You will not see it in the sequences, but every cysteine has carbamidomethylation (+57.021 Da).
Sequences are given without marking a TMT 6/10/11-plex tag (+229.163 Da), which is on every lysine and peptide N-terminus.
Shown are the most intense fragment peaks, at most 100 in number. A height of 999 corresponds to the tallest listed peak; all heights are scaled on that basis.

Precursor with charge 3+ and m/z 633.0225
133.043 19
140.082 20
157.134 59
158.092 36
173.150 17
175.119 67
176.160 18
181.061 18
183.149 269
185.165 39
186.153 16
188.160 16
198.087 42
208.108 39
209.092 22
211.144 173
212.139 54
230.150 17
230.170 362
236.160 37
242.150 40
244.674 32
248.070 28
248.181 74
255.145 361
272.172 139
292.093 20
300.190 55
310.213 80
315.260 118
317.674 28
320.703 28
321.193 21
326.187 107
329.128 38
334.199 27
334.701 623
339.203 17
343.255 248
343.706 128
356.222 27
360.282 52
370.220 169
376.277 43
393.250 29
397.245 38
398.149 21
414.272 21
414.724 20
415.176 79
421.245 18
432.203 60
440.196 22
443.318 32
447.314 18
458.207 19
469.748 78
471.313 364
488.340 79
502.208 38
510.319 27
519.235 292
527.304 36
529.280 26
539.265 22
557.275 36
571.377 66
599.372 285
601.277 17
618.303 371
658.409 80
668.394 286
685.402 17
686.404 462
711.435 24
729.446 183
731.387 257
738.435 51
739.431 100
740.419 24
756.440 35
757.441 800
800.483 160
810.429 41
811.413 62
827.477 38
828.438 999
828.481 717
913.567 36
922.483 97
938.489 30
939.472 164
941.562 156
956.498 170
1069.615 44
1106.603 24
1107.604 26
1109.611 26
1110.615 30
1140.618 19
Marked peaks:
- 175.12: y1 +R
- 272.17: y2 +P
- 432.20: y3 +C
- 519.24: y4 +S
- 618.30: y5 +V
- 731.39: y6 +L
- 828.44: y7 +P
- 414.72: y7++
- 956.50: y8 +Q
- 1140.62: y10 +AI
- 343.26: b1 +L
- 471.31: b2 +Q
- 599.37: b3 +Q
- 686.40: b4 +S
- 757.44: b5 +A
- 828.48: b6 +A
- 941.56: b7 +I
- 1069.62: b8 +Q
- 158.09: y1-NH3
- 255.15: y2-NH3
- 415.18: y3-NH3
- 502.21: y4-NH3
- 601.28: y5-NH3
- 810.43: y7-H2O
- 811.41: y7-NH3
- 938.49: y8-H2O
- 939.47: y8-NH3
- 469.75: y8-H2O++
- 668.39: b4-H2O
- 739.43: b5-H2O
- 740.42: b5-NH3
- 315.26: a1
- 443.32: a2
- 571.38: a3
- 658.41: a4
- 729.45: a5
- 800.48: a6
- 913.57: a7
- 183.15: internal PL-CO
- 211.14: internal PL
- 242.15: internal IQ
- 248.07: internal SC
- 300.19: internal LVS
- 310.21: internal PLV
- 339.20: internal IQP
- 397.25: internal PLVS
- 557.28: internal PLVSC
- 133.04: Imm-C(cam)
- 230.17: cleaved tag
Candidate sequences: {"LQQSAAIQPLVSCPR": 0.99}
Modified residues: only the fixed ones | Monoisotopic mass: 1896.0454 Da | Mass error: +0.1 ppm | Explained intensity: 77% | Bond coverage: 14 of 14 | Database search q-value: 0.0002 | Source protein: Geranylgeranyl transferase type-2 subunit alpha (Rabggta, Q08602) | Position in protein: 520-534

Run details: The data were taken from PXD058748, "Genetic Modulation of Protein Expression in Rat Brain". Sample organism: Rattus norvegicus. The sample: material: whole brain. Digestion: trypsin. Recorded with HCD fragmentation (instrument: Orbitrap Fusion).